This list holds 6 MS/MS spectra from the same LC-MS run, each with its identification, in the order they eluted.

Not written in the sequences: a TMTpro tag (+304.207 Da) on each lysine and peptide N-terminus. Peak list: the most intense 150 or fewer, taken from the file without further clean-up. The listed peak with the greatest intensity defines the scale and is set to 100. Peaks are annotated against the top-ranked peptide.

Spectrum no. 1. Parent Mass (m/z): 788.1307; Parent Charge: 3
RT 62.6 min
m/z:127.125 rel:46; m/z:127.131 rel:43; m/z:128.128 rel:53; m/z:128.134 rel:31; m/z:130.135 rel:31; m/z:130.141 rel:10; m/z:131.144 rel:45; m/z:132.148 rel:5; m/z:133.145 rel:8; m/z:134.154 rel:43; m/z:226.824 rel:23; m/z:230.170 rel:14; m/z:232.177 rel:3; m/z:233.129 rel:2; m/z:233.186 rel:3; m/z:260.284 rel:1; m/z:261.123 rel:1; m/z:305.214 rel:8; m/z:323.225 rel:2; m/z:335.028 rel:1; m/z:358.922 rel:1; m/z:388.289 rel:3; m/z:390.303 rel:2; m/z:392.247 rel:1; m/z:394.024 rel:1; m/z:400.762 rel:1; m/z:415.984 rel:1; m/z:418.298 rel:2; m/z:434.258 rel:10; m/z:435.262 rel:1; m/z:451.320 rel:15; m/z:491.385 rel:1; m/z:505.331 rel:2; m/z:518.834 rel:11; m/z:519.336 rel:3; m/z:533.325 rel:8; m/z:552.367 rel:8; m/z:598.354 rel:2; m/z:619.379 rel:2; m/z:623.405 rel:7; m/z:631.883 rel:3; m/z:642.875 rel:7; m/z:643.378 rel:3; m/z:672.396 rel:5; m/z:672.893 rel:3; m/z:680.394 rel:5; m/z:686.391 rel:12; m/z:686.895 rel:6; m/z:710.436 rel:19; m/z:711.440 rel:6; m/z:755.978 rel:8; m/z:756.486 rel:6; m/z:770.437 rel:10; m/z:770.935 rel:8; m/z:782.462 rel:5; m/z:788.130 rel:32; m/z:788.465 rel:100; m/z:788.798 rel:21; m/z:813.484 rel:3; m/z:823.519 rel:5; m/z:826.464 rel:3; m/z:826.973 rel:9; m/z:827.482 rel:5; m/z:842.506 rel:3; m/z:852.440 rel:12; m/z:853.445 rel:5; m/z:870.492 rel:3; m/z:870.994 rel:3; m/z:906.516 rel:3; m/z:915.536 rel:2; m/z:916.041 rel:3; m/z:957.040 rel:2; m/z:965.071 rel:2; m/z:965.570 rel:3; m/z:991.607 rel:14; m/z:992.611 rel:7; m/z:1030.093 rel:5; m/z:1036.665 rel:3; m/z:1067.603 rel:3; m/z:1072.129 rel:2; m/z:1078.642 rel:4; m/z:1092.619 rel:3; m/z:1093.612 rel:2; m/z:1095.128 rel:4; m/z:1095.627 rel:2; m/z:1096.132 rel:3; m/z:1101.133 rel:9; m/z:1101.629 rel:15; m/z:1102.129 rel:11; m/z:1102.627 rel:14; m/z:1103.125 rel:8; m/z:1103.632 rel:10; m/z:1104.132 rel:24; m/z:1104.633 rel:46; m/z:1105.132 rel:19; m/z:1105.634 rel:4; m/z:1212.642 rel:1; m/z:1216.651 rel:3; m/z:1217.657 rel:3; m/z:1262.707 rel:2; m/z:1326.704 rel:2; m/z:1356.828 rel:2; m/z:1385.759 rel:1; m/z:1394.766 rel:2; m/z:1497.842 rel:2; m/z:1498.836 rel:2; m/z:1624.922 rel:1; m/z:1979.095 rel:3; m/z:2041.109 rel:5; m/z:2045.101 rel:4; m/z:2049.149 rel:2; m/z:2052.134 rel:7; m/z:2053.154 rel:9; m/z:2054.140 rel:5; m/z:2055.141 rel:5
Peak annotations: y1 +K = 451.320 | y2 +T = 552.367 | y3 +A = 623.405 | y4 +S = 710.436 | y5 +I = 823.519 | y7 +PA = 991.607 | y8 +S = 1078.642 | y9++ +K = 755.978 | y10++ +D = 813.484 | y12++ +FG = 915.536 | y13++ +V = 965.071 | b1 +E = 434.258 | b2 +V = 533.325 | b3 +F = 680.394 | b5 +GD = 852.440 | b6++ +K = 642.875 | b7++ +S = 686.391 | b9++ +PA = 770.437 | b10++ +I = 826.973 | b11++ +S = 870.492 | a2 = 505.331 | precursor-NH3+++ = 782.462 | precursor+++ = 788.130 | cleaved tag = 305.214 | reporter = 127.125 | reporter = 127.131 | reporter = 128.128 | reporter = 128.134 | reporter = 130.135 | reporter = 130.141 | reporter = 131.144 | reporter = 132.148 | reporter = 133.145 | reporter = 134.154 | b1 isotope = 435.262 | b6++ isotope = 643.378 | b7++ isotope = 686.895 | y4 isotope = 711.440 | y9++ isotope = 756.486 | b9++ isotope = 770.935 | b10++ isotope = 827.482 | b5 isotope = 853.445 | b11++ isotope = 870.994 | y12++ isotope = 916.041 | y13++ isotope = 965.570 | y7 isotope = 992.611
Plausible peptides:
#1 EVFGDKSPAISATK	0.99

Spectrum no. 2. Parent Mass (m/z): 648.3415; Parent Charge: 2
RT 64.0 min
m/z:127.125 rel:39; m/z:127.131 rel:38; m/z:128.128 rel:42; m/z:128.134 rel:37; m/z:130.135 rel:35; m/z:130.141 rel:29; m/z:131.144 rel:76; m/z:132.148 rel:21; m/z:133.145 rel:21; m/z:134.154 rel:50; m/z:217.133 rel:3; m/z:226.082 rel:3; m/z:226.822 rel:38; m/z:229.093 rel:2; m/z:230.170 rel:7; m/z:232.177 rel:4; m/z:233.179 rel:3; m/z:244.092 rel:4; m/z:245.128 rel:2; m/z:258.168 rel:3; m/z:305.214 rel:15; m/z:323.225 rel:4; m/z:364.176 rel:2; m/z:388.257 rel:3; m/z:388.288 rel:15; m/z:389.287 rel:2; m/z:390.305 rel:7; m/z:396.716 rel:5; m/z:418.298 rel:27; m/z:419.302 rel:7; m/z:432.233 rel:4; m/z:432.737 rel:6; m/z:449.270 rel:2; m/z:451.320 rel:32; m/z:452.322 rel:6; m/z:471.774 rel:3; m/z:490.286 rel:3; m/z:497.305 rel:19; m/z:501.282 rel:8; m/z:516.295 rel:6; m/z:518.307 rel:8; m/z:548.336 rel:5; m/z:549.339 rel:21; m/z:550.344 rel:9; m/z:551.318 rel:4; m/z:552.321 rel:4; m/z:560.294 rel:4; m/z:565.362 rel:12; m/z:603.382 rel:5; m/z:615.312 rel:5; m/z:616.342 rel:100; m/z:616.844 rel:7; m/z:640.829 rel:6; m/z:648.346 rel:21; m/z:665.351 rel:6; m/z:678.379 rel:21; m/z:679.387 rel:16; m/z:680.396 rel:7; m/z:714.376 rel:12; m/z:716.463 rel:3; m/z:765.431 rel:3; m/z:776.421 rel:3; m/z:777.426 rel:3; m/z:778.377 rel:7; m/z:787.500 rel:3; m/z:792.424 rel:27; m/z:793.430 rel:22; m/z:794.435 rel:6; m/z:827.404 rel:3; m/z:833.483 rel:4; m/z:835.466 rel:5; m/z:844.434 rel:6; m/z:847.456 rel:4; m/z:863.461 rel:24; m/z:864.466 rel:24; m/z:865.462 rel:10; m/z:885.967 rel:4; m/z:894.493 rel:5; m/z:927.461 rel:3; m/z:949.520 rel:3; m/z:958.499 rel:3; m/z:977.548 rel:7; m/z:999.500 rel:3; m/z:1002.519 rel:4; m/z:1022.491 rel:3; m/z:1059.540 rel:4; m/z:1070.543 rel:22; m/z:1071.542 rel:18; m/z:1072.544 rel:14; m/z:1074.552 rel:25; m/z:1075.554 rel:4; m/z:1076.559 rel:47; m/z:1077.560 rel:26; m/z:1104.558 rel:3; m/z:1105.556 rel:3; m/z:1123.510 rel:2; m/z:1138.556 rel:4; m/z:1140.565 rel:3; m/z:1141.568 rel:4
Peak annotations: y4 = 518.307 | y6 +YY = 844.434 | b2 +M[Oxidation]Y = 615.312 | b3 +Y = 778.377 | b5 +PF = 1022.491 | y4-NH3 = 501.282 | y6-NH3 = 827.404 | b2-CH4SO = 551.318 | b3-CH4SO = 714.376 | b5-CH4SO = 958.499 | precursor-CH4SO++ = 616.342 | cleaved tag = 305.214 | reporter = 127.125 | reporter = 127.131 | reporter = 128.128 | reporter = 128.134 | reporter = 130.135 | reporter = 130.141 | reporter = 131.144 | reporter = 132.148 | reporter = 133.145 | reporter = 134.154 | precursor-CH4SO++ isotope = 616.844
Plausible peptides:
#1 M[Oxidation]YYPFVR	0.90

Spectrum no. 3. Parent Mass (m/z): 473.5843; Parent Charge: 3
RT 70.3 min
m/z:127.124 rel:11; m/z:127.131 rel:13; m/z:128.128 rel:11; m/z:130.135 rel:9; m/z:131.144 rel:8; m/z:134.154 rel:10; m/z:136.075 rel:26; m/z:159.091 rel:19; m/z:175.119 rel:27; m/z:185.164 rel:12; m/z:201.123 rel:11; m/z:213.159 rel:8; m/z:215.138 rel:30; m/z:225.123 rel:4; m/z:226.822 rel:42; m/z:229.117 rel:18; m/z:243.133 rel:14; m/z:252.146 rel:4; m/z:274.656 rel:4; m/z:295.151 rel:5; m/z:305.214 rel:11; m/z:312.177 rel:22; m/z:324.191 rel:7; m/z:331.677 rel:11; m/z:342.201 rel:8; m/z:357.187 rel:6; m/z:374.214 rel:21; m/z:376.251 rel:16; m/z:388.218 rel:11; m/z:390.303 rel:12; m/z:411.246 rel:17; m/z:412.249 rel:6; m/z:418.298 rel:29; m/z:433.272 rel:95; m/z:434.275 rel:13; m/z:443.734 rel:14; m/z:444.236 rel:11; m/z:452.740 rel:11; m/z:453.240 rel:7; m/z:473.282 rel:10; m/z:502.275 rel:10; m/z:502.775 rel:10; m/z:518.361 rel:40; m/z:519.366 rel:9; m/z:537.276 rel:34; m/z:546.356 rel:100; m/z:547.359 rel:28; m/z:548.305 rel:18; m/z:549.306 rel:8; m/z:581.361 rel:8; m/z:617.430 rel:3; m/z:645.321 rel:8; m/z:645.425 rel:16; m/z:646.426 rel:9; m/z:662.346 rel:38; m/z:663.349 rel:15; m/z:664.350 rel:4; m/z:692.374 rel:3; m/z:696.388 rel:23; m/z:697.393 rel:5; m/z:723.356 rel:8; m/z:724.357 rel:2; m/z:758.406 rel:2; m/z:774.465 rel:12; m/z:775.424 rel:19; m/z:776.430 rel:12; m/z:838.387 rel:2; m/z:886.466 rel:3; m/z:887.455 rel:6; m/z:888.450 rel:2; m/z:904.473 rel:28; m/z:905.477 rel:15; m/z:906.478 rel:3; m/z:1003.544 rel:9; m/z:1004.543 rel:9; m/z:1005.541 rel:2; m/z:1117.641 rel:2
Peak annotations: y1 +R = 175.119 | y3 +QA = 374.214 | y4 +Y = 537.276 | y5 +W = 723.356 | y6 +D = 838.387 | b1 +I = 418.298 | b2 +Y = 581.361 | b3 +D = 696.388 | y3-NH3 = 357.187 | a1 = 390.303 | immonium Y = 136.075 | immonium W = 159.091 | cleaved tag = 305.214 | reporter = 127.124 | reporter = 127.131 | reporter = 128.128 | reporter = 130.135 | reporter = 131.144 | reporter = 134.154 | b3 isotope = 697.393 | y5 isotope = 724.357
Plausible peptides:
#1 IYDWYQAR	0.99
Another precursor seems to contribute: AGLVELVEINHVHR (4+), giving y2 = 312.177 | y3 = 411.246 | b2 = 433.272 | b3 = 546.356 | y4 = 548.305 | b4 = 645.425 | y5 = 662.346 | b5 = 774.465 | y7 = 904.473 | y8 = 1003.544

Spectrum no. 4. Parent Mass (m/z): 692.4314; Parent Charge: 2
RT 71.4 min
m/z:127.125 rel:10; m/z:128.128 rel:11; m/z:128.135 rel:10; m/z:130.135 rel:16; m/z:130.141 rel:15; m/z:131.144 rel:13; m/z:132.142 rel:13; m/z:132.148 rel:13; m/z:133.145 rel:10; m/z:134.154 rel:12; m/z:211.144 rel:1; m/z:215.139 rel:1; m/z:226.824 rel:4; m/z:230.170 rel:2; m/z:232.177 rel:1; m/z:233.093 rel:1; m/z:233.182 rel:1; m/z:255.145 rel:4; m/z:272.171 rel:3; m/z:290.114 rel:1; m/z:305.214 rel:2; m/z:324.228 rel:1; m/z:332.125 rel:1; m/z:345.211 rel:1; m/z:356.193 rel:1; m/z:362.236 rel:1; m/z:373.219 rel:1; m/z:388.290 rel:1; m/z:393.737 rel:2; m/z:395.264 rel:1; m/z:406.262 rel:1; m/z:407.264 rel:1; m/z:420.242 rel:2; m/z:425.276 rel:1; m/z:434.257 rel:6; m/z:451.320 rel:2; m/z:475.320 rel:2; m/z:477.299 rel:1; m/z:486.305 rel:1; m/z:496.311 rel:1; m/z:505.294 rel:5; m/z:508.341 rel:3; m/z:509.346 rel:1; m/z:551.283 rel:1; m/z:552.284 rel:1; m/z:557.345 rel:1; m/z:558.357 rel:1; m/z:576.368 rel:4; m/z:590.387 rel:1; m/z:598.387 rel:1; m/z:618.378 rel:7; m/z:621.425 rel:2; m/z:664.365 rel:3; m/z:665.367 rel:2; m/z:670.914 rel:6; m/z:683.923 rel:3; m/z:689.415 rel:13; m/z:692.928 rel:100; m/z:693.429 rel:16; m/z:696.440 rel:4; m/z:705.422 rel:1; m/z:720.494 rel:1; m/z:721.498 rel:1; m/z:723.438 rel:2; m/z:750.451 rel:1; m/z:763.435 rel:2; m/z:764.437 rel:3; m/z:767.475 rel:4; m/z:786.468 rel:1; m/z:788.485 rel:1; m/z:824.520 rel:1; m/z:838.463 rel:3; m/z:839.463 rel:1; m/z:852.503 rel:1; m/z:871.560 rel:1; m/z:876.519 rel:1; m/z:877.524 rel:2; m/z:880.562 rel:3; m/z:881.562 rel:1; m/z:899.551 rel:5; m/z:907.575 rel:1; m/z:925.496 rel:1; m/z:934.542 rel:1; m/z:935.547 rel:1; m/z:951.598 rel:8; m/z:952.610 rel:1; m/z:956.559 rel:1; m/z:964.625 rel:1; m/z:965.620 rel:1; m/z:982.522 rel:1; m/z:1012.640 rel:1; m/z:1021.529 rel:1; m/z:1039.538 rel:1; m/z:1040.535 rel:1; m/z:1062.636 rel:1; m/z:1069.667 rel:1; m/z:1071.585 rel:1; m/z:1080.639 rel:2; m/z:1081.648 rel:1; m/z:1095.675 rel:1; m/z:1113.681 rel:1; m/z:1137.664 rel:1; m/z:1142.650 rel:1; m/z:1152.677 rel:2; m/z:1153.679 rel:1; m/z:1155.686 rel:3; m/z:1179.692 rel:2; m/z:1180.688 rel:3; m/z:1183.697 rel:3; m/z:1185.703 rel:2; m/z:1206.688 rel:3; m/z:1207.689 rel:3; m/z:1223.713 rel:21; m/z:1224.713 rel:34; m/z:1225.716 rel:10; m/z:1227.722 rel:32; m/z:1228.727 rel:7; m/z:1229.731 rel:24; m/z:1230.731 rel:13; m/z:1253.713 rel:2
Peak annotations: y1 +K = 451.320 | y2 +G = 508.341 | y3 +I = 621.425 | y4 +V = 720.494 | y6 +ML = 964.625 | b1 +D = 420.242 | b2 +M = 551.283 | b3 +L = 664.365 | b4 +V = 763.435 | b5 +I = 876.519 | precursor-NH3++ = 683.923 | cleaved tag = 305.214 | reporter = 127.125 | reporter = 128.128 | reporter = 128.135 | reporter = 130.135 | reporter = 130.141 | reporter = 131.144 | reporter = 132.142 | reporter = 132.148 | reporter = 133.145 | reporter = 134.154 | y2 isotope = 509.346 | b2 isotope = 552.284 | b3 isotope = 665.367
Plausible peptides:
#1 DMLVIGK	0.90

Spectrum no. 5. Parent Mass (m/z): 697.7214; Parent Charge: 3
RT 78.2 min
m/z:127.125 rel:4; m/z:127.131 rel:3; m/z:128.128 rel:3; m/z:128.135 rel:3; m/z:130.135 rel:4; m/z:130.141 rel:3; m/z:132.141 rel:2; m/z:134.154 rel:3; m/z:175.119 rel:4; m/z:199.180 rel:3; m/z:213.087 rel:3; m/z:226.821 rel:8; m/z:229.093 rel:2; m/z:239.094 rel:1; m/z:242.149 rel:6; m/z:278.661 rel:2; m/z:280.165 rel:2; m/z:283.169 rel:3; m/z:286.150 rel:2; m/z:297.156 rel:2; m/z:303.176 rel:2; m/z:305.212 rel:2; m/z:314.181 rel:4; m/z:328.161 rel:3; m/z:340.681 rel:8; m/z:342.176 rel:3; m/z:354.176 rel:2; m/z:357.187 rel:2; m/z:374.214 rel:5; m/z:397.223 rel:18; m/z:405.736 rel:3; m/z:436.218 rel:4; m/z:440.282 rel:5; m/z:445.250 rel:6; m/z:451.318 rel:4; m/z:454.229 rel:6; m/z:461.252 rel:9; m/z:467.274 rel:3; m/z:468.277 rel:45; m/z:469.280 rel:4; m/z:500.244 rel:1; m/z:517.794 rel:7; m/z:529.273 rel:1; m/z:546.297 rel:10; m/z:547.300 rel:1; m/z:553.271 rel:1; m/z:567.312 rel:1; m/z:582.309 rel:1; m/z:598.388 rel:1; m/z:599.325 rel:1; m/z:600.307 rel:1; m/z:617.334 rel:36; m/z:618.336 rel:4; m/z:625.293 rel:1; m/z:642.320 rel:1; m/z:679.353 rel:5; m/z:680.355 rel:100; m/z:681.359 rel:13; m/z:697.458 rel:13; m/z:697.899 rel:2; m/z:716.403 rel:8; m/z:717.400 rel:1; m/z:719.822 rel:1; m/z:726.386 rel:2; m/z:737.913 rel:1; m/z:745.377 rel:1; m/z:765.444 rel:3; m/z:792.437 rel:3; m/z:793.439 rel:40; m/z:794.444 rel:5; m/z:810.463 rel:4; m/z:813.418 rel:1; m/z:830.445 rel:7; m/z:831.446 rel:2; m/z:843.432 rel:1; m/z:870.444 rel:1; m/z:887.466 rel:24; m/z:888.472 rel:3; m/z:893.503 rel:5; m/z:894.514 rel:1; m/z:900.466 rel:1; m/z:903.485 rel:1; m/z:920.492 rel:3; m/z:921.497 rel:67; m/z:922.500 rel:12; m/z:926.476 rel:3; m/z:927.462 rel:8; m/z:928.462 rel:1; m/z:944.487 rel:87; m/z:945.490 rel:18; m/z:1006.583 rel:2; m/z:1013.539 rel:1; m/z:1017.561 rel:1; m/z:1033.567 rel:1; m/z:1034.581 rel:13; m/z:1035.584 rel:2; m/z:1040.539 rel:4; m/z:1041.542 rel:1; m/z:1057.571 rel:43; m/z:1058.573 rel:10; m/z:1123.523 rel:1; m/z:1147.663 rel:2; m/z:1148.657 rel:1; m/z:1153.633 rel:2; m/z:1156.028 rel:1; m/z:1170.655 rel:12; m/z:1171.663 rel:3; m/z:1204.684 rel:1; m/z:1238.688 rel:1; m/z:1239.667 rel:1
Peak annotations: y1 +R = 175.119 | y3 +GA = 303.176 | y4 +A = 374.214 | y5 +A = 445.250 | y6 +T = 546.297 | y7 +A = 617.334 | y8 +V = 716.403 | y9 +N = 830.445 | y10 +G = 887.466 | y11 +G = 944.487 | y12 +I = 1057.571 | y13 +I = 1170.655 | b1 +Y = 468.277 | b3 +PD = 680.355 | b4 +L = 793.439 | b5 +Q = 921.497 | b6 +I = 1034.581 | b7 +I = 1147.663 | b8 +G = 1204.684 | y3-NH3 = 286.150 | y4-NH3 = 357.187 | y6-NH3 = 529.273 | y7-H2O = 599.325 | y7-NH3 = 600.307 | y9-NH3 = 813.418 | y10-NH3 = 870.444 | y11-H2O = 926.476 | y11-NH3 = 927.462 | y12-NH3 = 1040.539 | y13-NH3 = 1153.633 | b5-H2O = 903.485 | b6-NH3 = 1017.561 | a1 = 440.282 | a4 = 765.444 | a5 = 893.503 | a6 = 1006.583 | internal PD = 213.087 | internal GGN = 229.093 | internal LQ = 242.149 | internal GGNV = 328.161 | internal IGGN = 342.176 | internal PDLQ = 454.229 | internal PDLQI = 567.312 | cleaved tag = 305.212 | reporter = 127.125 | reporter = 127.131 | reporter = 128.128 | reporter = 128.135 | reporter = 130.135 | reporter = 130.141 | reporter = 132.141 | reporter = 134.154 | b1 isotope = 469.280 | y6 isotope = 547.300 | y7 isotope = 618.336 | b3 isotope = 681.359 | y8 isotope = 717.400 | b4 isotope = 794.444 | y9 isotope = 831.446 | y10 isotope = 888.472 | b5 isotope = 922.500 | y11-NH3 isotope = 928.462 | y11 isotope = 945.490 | b6 isotope = 1035.584 | y12-NH3 isotope = 1041.542 | y12 isotope = 1058.573 | b7 isotope = 1148.657 | y13 isotope = 1171.663
Plausible peptides:
#1 YPDLQIIGGNVATAAGAR	0.99

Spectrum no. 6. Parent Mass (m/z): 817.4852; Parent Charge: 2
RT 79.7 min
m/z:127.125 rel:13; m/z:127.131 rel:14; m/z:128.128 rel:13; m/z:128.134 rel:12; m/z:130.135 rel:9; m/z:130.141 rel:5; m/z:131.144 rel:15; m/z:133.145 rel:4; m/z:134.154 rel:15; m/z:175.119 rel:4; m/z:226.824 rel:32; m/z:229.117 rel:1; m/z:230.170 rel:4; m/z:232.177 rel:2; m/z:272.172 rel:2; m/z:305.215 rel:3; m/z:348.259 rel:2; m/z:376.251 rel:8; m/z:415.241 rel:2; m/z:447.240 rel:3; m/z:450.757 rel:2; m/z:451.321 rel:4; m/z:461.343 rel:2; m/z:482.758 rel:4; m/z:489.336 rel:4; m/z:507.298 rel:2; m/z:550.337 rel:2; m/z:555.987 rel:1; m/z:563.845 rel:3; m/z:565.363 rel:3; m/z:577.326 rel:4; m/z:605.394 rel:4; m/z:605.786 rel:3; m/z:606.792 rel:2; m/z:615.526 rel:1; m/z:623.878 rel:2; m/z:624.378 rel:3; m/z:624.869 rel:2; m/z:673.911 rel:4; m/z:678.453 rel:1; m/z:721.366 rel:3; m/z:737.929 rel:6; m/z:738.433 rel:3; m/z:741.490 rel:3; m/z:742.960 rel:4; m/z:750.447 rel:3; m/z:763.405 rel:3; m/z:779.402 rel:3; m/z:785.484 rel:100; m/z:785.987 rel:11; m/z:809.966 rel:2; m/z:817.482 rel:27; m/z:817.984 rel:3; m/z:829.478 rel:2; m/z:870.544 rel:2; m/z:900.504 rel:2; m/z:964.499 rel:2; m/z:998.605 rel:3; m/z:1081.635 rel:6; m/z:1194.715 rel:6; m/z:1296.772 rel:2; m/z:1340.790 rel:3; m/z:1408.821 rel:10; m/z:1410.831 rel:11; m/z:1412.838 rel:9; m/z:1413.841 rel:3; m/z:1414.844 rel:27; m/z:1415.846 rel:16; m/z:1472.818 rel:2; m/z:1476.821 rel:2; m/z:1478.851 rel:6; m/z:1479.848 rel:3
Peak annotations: y1 +R = 175.119 | y7 = 741.490 | y8 +E = 870.544 | y9 +Q = 998.605 | b1 +A = 376.251 | b2 +L = 489.336 | b6 = 964.499 | y10-CH4SO = 1081.635 | y11-CH4SO = 1194.715 | b5-CH4SO = 829.478 | b6-CH4SO = 900.504 | a1 = 348.259 | a2 = 461.343 | precursor-CH4SO++ = 785.484 | precursor++ = 817.482 | cleaved tag = 305.215 | reporter = 127.125 | reporter = 127.131 | reporter = 128.128 | reporter = 128.134 | reporter = 130.135 | reporter = 130.141 | reporter = 131.144 | reporter = 133.145 | reporter = 134.154 | precursor-CH4SO++ isotope = 785.987 | precursor++ isotope = 817.984
Plausible peptides:
#1 ALM[Oxidation]QEALLAVVR	0.90

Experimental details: Proteins were cut into peptides with trypsin. Instrument | Orbitrap Fusion Lumos.